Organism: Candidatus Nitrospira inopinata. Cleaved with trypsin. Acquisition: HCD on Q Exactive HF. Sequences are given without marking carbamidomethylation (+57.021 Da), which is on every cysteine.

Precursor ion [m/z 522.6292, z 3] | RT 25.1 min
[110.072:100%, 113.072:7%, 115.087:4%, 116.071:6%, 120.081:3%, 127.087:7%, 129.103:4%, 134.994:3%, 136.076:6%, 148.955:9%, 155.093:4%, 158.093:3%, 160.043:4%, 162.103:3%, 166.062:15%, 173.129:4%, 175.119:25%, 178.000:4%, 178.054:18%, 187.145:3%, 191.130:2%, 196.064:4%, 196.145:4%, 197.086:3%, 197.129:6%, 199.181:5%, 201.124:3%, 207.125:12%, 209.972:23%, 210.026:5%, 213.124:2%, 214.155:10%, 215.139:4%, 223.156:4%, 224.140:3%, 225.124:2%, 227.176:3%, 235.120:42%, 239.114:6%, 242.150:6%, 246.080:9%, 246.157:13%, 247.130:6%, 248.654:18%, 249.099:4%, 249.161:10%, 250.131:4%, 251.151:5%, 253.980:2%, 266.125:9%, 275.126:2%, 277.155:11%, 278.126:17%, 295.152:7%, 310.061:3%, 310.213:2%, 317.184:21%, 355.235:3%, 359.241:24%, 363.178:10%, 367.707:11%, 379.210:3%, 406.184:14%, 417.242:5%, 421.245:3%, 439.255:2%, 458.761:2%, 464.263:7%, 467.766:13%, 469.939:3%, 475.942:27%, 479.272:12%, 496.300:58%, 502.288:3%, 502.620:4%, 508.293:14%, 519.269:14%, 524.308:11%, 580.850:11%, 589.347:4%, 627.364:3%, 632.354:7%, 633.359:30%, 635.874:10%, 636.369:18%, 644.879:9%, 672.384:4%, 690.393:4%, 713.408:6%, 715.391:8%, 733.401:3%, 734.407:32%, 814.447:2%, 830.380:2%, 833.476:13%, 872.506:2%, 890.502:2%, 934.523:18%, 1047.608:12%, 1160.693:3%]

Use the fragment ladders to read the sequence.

The precursor is at m/z 522.6292, its charge is 3+, and its neutral mass is 1564.866 Da.

y series | from C-terminus | start H2O + H+ (19.018):
y1 175.119: +156.101 = R
y2 246.157: +71.038 = A
y3 359.241: +113.084 = L/I
y4 496.300: +137.059 = H
y5 633.359: +137.059 = H
y6 734.407: +101.048 = T
y7 833.476: +99.069 = V
y8 934.523: +101.047 = T
y9 1047.608: +113.085 = L/I
y10 1160.693: +113.085 = L/I
Intact peptide (MH+) less the final y ion: 405.18 = a gap that this step does not resolve

The b ladder begins at 1.007 (a proton) and is read from the N-terminus:
b2 278.126: +277.119 = possibly N + Y (order not shown)
b3 406.184: +128.058 = Q
b4 519.269: +113.085 = L/I
b5 632.354: +113.085 = L/I
b6 733.401: +101.047 = T

These singly charged ions give only part of the sequence: [gap 277.119]QLLTVTHHLAR. L stands for leucine or isoleucine, which have the same mass.

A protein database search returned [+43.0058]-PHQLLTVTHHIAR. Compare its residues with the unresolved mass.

Gap 277.119 -> [+43.0058]-PH (277.117)
Its calculated mass is 1564.859 Da, and the precursor gives 1564.866.

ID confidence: fairly high
Peaks accounted for:
175.119 → y(1)
246.157 → y(2)
359.241 → y(3)
496.300 → y(4)
248.654 → y(4)++
633.359 → y(5)
317.184 → y(5)++
734.407 → y(6)
367.707 → y(6)++
833.476 → y(7)
417.242 → y(7)++
934.523 → y(8)
467.766 → y(8)++
1047.608 → y(9)
524.308 → y(9)++
1160.693 → y(10)
580.850 → y(10)++
644.879 → y(11)++
713.408 → y(12)++
475.942 → y(12)+++
278.126 → b(2)
406.184 → b(3)
519.269 → b(4)
632.354 → b(5)
733.401 → b(6)
158.093 → y(1)-NH3
479.272 → y(4)-NH3
458.761 → y(8)-H2O++
635.874 → y(11)-H2O++
636.369 → y(11)-NH3++
715.391 → b(6)-H2O
113.072 → a(1)
250.131 → a(2)
173.129 → int(TV-CO)
187.145 → int(LT-CO)
197.129 → int(LT-H2O)
199.181 → int(LL-CO)
201.124 → int(TV)
214.155 → int(QL-CO)
215.139 → int(LT)
223.156 → int(HI-CO)
227.176 → int(LL)
239.114 → int(TH)
242.150 → int(QL)
247.130 → int(HH-CO)
251.151 → int(HI)
266.125 → int(HQ)
275.126 → int(HH)
355.235 → int(QLL)
379.210 → int(HQL)
110.072 → imm. H